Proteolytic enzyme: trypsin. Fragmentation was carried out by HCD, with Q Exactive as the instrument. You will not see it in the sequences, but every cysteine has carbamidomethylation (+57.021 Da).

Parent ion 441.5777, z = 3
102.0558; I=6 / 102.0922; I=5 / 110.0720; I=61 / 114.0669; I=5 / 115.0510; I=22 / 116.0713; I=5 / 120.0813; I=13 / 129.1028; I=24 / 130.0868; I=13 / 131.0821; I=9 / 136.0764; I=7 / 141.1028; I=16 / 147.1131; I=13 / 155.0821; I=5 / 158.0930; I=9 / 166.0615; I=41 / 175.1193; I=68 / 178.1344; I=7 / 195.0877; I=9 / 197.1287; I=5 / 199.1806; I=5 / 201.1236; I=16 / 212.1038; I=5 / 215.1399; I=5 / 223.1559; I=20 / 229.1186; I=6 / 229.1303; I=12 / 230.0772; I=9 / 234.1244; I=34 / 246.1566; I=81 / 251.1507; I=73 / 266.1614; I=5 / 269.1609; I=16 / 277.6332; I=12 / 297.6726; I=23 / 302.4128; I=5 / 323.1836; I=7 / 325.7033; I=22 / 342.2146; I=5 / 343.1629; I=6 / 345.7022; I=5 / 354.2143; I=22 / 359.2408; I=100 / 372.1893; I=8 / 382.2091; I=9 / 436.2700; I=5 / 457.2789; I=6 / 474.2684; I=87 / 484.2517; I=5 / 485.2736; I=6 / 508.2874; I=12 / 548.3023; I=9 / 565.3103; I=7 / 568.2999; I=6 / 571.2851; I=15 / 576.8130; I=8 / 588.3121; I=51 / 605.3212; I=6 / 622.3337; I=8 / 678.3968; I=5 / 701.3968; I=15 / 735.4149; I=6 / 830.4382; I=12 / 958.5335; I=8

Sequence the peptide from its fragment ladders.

Neutral precursor mass: 1321.711 Da, from m/z 441.5777 at charge 3+.

y series | from C-terminus | start H2O + H+ (19.018):
y1 175.1193: +156.1015 = R
y2 246.1566: +71.0373 = A
y3 359.2408: +113.0842 = L/I
y4 474.2684: +115.0276 = D
y5 588.3121: +114.0437 = N
y6 701.3968: +113.0847 = L/I
y7 830.4382: +129.0414 = E
MH+ minus the last y ion: 492.28 = a gap (residues unknown)

Reading from the N-terminal end, the b series starts at a proton (1.007):
b2 251.1507: +250.1434 = a gap (could be H + L/I, in either order)
b? 622.3337: +371.1830 = a gap (residues unknown)
b? 735.4149: +113.0812 = L/I

Between the cleavages of b 251.1507 and y 830.4382, by the precursor mass: 242.14 = a gap (could be E + L/I, or K + N, in either order)

These steps get as far as [250.1434 Da][242.14 Da]ELNDLAR, leaving the gaps open. Each L may be isoleucine.

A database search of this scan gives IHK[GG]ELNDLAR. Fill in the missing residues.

- IH: calculated 250.143, observed 250.1434
- K[GG]: calculated 242.138, observed 242.14
Total: 1321.710 Da calculated, 1321.711 Da from the precursor.

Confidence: very strong
Peak annotations:
ion	m/z
y(1)	175.1193
y(2)	246.1566
y(3)	359.2408
y(4)	474.2684
y(5)	588.3121
y(6)	701.3968
y(7)	830.4382
y(9)²⁺	605.3212
b(2)	251.1507
b(4)	622.3337
b(5)	735.4149
y(1)-NH3	158.0930
y(2)-NH3	229.1303
y(3)-NH3	342.2146
y(5)-NH3	571.2851
a(2)	223.1559
int(DL-CO)	201.1236
int(DL)	229.1186
int(ND)	230.0772
int(LND)	343.1629
int(K[GG]E)	372.1893
int(K[GG]EL)	485.2736
imm E	102.0558
imm H	110.0720